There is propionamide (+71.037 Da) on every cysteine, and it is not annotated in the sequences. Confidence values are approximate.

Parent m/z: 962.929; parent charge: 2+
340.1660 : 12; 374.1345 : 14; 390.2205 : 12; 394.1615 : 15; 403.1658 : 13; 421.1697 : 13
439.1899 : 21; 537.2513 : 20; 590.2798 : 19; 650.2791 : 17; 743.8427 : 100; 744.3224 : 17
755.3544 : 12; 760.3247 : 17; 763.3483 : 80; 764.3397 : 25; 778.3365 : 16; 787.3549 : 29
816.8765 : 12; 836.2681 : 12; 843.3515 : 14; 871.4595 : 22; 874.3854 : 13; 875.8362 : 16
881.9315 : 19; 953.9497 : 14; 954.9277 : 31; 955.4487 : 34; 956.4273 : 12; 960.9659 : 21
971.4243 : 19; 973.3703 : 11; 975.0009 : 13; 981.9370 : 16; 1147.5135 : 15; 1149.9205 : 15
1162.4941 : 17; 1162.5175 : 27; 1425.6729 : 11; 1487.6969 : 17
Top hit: TSYSPGGQGAGAQPEM[+15.9949]WGK
How sure: 0.90
PTMs: oxidation on M16; Molecular formula: C82H121N23O29S; Monoisotopic mass: 1923.8421 Da; Explained intensity: 46%; Protein: Prickle-like protein 2 (PRICKLE2, Q7Z3G6); Protein's organism: Homo sapiens; Observed mass: 1923.843 Da; Stretches of unproven order: T1-Y3, P5-G7, G9-Q13, P14-E15, W17-K19
Ion assignments: y15²⁺ 743.8427, y6 763.3483, y16²⁺ 787.3549, b13 1162.5175, b4 439.1899, y4 537.2513, b8-H2O 760.3247, b7 650.2791, b8 778.3365, y11 1147.5135, y7-NH3 874.3854, b4-H2O 421.1697, y3 390.2205

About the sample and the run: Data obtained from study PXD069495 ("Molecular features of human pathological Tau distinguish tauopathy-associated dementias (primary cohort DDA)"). The sample was taken from Homo sapiens. Sample conditions: material: cerebral cortex; clinical group: chronic traumatic encephalopathy; extract: sarkosyl-insoluble fraction. Digestion of the proteins employed trypsin. Measurements were performed with timsTOF Pro as the instrument.